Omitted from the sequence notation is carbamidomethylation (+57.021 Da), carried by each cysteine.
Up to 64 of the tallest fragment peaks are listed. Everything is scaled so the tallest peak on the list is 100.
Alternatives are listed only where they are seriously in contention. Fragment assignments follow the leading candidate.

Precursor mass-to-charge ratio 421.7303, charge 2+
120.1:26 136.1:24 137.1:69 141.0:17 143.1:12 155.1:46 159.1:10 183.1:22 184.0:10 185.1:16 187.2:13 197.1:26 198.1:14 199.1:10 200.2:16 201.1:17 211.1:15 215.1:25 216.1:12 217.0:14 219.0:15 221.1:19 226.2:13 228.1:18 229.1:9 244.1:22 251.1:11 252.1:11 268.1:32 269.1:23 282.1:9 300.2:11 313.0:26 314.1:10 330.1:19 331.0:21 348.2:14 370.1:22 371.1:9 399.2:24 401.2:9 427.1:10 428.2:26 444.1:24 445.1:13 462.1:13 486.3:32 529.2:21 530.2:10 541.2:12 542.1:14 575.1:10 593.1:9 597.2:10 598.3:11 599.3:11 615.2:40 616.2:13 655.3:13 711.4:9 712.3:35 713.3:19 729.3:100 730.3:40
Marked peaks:
155.1	y1
268.1	y2
399.2	y3
486.3	y4
615.2	y5
729.3	y6
228.1	b2
444.1	b4
575.1	b5
137.1	y1-H2O
251.1	y2-NH3
597.2	y5-H2O
598.3	y5-NH3
712.3	y6-NH3
211.1	b2-NH3
427.1	b4-NH3
200.2	a2
616.2	y5 13C
713.3	y6-NH3 13C
730.3	y6 13C
Candidate: INESMIK[+8.0142]
Estimated confidence: 99%
Other possibilities: none in contention
Modified residues: a heavy SILAC label on K7; Theoretical neutral mass: 841.4459 Da; Intensity explained: 46%; Bond coverage: 6 of 6; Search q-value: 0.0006; Source protein: Trehalose synthase complex regulatory subunit TSL1 (TSL1, P38427); Protein's organism: Saccharomyces cerevisiae; Measured neutral mass: 841.446 Da; Stretches of unproven order: none

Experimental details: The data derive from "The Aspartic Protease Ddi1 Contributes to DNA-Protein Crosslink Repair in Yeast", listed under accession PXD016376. The sample derives from Saccharomyces cerevisiae. For digestion, trypsin was used. MS/MS on Orbitrap Fusion, fragmentation by HCD. The fragment scans are low resolution (about ±0.5 m/z).